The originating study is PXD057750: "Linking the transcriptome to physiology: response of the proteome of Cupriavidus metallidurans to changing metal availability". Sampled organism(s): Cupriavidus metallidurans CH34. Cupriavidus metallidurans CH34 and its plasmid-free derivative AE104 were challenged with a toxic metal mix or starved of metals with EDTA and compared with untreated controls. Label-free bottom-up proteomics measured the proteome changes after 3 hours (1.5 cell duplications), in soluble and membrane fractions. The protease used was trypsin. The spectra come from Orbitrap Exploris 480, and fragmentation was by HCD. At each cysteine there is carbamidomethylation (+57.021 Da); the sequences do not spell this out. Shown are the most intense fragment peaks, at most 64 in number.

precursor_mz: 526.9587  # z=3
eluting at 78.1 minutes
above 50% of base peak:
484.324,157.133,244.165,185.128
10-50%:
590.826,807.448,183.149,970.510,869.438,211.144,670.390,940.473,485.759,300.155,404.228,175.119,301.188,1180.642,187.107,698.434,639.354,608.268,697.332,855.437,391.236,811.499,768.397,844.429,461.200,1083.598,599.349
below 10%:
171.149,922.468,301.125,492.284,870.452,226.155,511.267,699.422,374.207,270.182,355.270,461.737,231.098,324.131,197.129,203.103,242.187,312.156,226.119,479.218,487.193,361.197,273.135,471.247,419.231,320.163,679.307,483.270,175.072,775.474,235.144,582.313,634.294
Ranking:
  IADVPIYHADPIVR - 0.99
Modified residues: none
Calculated mass: 1577.8566 Da
Explained intensity: 59%
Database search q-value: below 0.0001
Protein: NADH-quinone oxidoreductase (nuoG, Q1LPV7)
Residues: 679-692
Neutral mass: 1577.854 Da
Order not fixed by the main ion series: I1-A2, P11-V13
Fragment assignments: 157.133 a2 | 175.119 y1 | 183.149 int PI-28 | 185.128 b2 | 197.129 int VP | 211.144 int PI | 300.155 b3 | 312.156 int DVP | 324.131 int HAD | 374.207 int PIY | 404.228 y7^2 | 484.324 y4 | 485.759 y8^2 | 487.193 int YHAD | 511.267 int PIYH | 582.313 y10-17^2 | 590.826 y10^2 | 599.349 y5 | 670.390 y6 | 697.332 int PIYHAD | 807.448 y7 | 970.510 y8 | 1083.598 y9 | 1180.642 y10